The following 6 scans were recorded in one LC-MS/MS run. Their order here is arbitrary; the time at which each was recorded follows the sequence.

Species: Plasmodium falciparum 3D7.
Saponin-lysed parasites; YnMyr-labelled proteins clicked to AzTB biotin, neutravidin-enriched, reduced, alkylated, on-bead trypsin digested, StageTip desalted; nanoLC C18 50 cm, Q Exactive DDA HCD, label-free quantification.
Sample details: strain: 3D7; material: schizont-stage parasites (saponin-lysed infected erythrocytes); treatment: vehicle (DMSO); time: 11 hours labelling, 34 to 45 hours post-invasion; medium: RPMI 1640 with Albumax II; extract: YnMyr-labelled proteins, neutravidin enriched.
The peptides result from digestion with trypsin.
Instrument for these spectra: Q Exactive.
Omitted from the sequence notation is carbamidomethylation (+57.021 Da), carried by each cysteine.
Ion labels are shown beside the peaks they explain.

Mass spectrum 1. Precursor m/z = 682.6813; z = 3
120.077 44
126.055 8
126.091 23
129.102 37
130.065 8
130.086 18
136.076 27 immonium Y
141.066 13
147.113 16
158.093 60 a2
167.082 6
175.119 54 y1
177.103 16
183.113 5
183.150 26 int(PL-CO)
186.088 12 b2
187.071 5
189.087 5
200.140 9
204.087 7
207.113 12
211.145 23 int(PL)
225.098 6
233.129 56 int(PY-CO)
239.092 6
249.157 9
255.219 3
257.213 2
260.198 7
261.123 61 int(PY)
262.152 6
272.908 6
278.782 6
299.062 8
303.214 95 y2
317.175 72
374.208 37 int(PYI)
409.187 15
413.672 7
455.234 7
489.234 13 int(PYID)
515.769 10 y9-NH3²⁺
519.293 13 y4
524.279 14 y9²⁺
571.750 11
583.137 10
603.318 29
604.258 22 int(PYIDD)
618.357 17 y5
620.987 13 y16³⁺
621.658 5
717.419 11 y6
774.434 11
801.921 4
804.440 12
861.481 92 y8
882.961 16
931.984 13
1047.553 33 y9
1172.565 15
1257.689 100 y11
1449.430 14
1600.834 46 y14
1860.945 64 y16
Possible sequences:
1. NAPYIDDPLWGSVVTDKR	99%
Eluted at 75.6 min

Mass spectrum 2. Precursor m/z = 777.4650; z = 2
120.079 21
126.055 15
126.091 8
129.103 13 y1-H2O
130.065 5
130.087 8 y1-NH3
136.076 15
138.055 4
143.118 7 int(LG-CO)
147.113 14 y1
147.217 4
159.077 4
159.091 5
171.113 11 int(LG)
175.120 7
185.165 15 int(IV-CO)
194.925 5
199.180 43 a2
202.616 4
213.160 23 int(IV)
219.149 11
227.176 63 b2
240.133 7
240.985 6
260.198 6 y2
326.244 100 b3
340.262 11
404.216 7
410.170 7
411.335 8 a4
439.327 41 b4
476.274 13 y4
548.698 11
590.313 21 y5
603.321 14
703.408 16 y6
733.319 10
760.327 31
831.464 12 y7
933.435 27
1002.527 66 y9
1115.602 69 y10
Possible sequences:
1. LIVLLGNQINSEIK	99%
Eluted at 71.8 min

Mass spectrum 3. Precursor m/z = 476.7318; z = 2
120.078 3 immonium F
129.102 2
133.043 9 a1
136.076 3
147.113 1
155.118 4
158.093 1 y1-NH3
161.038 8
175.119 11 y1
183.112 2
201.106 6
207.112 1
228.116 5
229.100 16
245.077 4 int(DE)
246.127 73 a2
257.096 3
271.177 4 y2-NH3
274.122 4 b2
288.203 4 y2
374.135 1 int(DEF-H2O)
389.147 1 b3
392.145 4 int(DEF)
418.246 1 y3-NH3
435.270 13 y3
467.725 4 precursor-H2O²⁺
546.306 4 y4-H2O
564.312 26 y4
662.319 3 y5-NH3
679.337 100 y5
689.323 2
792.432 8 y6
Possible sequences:
1. CIDEFLR	99%
Eluted at 49.8 min

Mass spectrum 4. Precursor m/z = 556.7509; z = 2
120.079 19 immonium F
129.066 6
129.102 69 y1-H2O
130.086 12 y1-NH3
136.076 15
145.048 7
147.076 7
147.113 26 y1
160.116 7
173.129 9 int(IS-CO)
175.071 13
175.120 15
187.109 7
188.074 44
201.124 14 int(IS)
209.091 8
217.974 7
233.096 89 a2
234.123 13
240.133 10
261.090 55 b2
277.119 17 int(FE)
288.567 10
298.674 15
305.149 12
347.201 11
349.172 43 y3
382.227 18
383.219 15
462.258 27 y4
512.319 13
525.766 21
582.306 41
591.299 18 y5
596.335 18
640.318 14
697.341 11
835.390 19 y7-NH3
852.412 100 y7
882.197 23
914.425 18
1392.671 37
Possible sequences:
1. MENFEISDK	99%
Eluted at 39.6 min

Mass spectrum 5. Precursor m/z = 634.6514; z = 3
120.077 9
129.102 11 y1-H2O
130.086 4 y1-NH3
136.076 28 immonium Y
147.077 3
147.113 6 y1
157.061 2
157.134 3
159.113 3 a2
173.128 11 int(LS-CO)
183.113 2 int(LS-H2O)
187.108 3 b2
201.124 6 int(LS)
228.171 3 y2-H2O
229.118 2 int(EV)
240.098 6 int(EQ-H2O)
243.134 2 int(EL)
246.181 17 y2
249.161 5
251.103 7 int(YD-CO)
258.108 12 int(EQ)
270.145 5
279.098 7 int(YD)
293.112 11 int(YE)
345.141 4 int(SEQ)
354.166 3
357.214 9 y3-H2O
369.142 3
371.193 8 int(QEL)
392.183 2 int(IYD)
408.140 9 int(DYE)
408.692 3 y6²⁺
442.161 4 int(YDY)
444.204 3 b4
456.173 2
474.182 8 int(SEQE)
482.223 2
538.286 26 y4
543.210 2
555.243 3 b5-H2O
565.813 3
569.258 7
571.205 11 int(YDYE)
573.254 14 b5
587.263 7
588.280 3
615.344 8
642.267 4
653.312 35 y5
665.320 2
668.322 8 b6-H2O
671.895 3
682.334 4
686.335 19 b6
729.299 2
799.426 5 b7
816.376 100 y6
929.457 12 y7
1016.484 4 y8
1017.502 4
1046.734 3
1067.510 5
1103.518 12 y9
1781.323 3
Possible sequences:
1. VSEQELLSSIYDYEVK	99%
Eluted at 83.3 min

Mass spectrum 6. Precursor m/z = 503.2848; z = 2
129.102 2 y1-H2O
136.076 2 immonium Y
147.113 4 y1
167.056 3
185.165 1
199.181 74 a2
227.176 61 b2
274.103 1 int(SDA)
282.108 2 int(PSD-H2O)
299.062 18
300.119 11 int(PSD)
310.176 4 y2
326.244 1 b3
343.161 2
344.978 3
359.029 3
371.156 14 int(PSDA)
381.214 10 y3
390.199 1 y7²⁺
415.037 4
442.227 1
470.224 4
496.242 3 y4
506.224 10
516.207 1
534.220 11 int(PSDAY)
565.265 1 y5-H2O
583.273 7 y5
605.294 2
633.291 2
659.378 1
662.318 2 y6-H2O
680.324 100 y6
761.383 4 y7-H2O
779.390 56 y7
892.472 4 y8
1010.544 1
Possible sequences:
1. IIVPSDAYK	99%
Eluted at 39.8 min